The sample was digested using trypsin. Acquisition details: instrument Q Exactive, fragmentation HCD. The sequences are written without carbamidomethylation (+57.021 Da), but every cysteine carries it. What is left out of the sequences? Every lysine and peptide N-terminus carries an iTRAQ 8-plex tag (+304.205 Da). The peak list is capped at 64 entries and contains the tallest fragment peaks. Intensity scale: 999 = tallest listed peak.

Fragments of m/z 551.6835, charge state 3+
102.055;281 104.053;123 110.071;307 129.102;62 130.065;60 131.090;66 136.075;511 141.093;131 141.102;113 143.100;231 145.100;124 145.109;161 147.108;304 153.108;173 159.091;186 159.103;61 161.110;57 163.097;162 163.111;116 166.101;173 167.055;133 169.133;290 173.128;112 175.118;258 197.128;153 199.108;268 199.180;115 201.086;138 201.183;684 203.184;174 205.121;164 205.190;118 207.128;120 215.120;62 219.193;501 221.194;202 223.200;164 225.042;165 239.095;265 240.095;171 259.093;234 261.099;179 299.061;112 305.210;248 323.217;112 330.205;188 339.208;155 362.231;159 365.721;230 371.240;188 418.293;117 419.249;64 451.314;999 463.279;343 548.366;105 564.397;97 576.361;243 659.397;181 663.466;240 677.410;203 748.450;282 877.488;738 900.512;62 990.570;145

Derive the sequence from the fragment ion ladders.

The precursor at m/z 551.6835 with charge 3+ has a neutral mass of 1652.029 Da.

b ions in order from the N-terminus, measured from a proton (1.007):
b1 362.231: +361.224 = G with the terminal +304.21
b2 463.279: +101.048 = T
b3 576.361: +113.082 = L/I
b4 677.410: +101.049 = T
b5 748.450: +71.040 = A
b6 877.488: +129.038 = E
b7 990.570: +113.082 = L/I
MH+ minus water minus the last b ion: 644.46 = a gap (residues unknown)

Together the steps give GTLTAEL{644.46}, with each open stretch written as its mass. Each L may be isoleucine.

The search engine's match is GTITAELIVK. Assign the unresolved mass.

IVK[+304.2054] weighs 644.453, for the gap of 644.46.
Peptide mass: 1652.033 Da (calculated).

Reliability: very strong
Interpreted peaks: 451.31 is y1, 877.49 is b6, 463.28 is b2, 748.45 is b5, 102.06 is immonium E, 305.21 is cleaved tag, 576.36 is b3, 663.47 is y3, 677.41 is b4, 659.40 is b4-H2O, 362.23 is b1, 990.57 is b7, 548.37 is a3